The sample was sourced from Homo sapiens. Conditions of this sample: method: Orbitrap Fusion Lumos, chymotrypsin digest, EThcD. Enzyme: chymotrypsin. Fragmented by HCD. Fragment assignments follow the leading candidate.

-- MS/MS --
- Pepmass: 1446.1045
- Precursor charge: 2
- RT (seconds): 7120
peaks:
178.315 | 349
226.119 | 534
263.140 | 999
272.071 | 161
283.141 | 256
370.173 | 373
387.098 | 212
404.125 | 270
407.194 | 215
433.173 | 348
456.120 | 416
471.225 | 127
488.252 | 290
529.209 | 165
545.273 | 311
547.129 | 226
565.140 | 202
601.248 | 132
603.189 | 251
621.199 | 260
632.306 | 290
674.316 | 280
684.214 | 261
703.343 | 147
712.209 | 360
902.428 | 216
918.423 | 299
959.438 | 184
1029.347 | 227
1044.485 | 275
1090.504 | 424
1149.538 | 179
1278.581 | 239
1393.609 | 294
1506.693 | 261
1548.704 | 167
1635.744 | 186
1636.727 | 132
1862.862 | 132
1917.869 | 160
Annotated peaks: int PQ = 226.119; y2 = 263.140; b2-H2O = 272.071; int GPQ = 283.141; int SGPQ = 370.173; b3-H2O = 387.098; int PGYD = 433.173; y4-NH3 = 471.225; y4 = 488.252; y5 = 545.273; b4-H2O = 547.129; b4 = 565.140; y6 = 632.306; int PGYDLQ = 674.316; a5 = 684.214; y7 = 703.343; b5 = 712.209; b8 = 1029.347; y20^2 = 1090.504; y11 = 1149.538; y12 = 1278.581; y13 = 1393.609; y14 = 1506.693; y17 = 1862.862
Sequences that fit:
#1 EC(+57.02)DC(+57.02)FPGYDLQLDEKSC(+57.02)AASGPQPF	0.99
Molecular formula: C123H179N31O44S3; Theoretical neutral mass: 2890.1884 Da; Precursor error: +2.1 ppm; Share of listed intensity explained: 66%; Bond coverage: 12 of 24; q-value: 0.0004